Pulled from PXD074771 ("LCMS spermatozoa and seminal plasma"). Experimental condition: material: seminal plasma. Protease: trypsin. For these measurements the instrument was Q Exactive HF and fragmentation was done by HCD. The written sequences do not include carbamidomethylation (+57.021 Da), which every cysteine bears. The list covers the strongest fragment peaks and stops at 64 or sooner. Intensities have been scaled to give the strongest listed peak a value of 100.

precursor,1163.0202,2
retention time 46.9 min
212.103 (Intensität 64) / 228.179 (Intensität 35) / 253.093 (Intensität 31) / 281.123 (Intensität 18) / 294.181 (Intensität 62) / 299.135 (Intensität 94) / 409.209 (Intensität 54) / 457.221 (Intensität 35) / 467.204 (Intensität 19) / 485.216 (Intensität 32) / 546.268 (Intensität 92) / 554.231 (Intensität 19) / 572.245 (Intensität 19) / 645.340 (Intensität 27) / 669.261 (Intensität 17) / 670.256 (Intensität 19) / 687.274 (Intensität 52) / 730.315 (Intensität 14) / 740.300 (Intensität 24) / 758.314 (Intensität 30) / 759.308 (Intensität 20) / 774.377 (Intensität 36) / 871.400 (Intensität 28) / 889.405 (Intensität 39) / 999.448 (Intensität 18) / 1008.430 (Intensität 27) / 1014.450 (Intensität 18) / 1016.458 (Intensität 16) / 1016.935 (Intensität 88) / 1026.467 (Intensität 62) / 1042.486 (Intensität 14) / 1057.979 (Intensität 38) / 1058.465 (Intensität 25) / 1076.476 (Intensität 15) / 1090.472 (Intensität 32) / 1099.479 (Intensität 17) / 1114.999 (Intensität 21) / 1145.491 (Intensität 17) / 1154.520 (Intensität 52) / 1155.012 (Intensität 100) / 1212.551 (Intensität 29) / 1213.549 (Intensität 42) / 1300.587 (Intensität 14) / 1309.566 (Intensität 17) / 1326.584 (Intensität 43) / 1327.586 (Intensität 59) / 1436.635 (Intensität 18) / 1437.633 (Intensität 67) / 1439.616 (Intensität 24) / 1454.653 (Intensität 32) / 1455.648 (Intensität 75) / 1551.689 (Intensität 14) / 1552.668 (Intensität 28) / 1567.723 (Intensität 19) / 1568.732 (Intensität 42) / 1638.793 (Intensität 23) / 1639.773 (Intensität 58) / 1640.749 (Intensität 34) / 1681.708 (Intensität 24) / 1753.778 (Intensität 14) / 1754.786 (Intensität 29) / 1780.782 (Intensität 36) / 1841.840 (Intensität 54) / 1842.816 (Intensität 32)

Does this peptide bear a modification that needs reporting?
No modification to report.

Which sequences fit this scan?
PNSWSDAIQNWHDEVHDFK
ID confidence: 99%
Competing matches: none

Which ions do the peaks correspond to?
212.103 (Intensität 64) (b2) / 228.179 (Intensität 35) (?) / 253.093 (Intensität 31) (HD internal) / 281.123 (Intensität 18) (b3-H2O) / 294.181 (Intensität 62) (y2) / 299.135 (Intensität 94) (b3) / 409.209 (Intensität 54) (y3) / 457.221 (Intensität 35) (a4) / 467.204 (Intensität 19) (b4-H2O) / 485.216 (Intensität 32) (b4) / 546.268 (Intensität 92) (y4) / 554.231 (Intensität 19) (b5-H2O) / 572.245 (Intensität 19) (b5) / 645.340 (Intensität 27) (y5) / 669.261 (Intensität 17) (b6-H2O) / 670.256 (Intensität 19) (b6-NH3) / 687.274 (Intensität 52) (b6) / 730.315 (Intensität 14) (a7) / 740.300 (Intensität 24) (b7-H2O) / 758.314 (Intensität 30) (b7) / 759.308 (Intensität 20) (?) / 774.377 (Intensität 36) (y6) / 871.400 (Intensität 28) (b8) / 889.405 (Intensität 39) (y7) / 999.448 (Intensität 18) (b9) / 1008.430 (Intensität 27) (?) / 1014.450 (Intensität 18) (?) / 1016.458 (Intensität 16) (?) / 1016.935 (Intensität 88) (?) / 1026.467 (Intensität 62) (y8) / 1042.486 (Intensität 14) (?) / 1057.979 (Intensität 38) (?) / 1058.465 (Intensität 25) (?) / 1076.476 (Intensität 15) (?) / 1090.472 (Intensität 32) (?) / 1099.479 (Intensität 17) (?) / 1114.999 (Intensität 21) (?) / 1145.491 (Intensität 17) (?) / 1154.520 (Intensität 52) (parent-NH3²⁺) / 1155.012 (Intensität 100) (parent-NH3²⁺ 13C) / 1212.551 (Intensität 29) (y9) / 1213.549 (Intensität 42) (y9 13C) / 1300.587 (Intensität 14) (?) / 1309.566 (Intensität 17) (y10-NH3) / 1326.584 (Intensität 43) (y10) / 1327.586 (Intensität 59) (y10 13C) / 1436.635 (Intensität 18) (b12) / 1437.633 (Intensität 67) (y11-NH3) / 1439.616 (Intensität 24) (?) / 1454.653 (Intensität 32) (y11) / 1455.648 (Intensität 75) (?) / 1551.689 (Intensität 14) (?) / 1552.668 (Intensität 28) (?) / 1567.723 (Intensität 19) (y12) / 1568.732 (Intensität 42) (?) / 1638.793 (Intensität 23) (?) / 1639.773 (Intensität 58) (?) / 1640.749 (Intensität 34) (?) / 1681.708 (Intensität 24) (?) / 1753.778 (Intensität 14) (y14) / 1754.786 (Intensität 29) (y14 13C) / 1780.782 (Intensität 36) (?) / 1841.840 (Intensität 54) (?) / 1842.816 (Intensität 32) (?)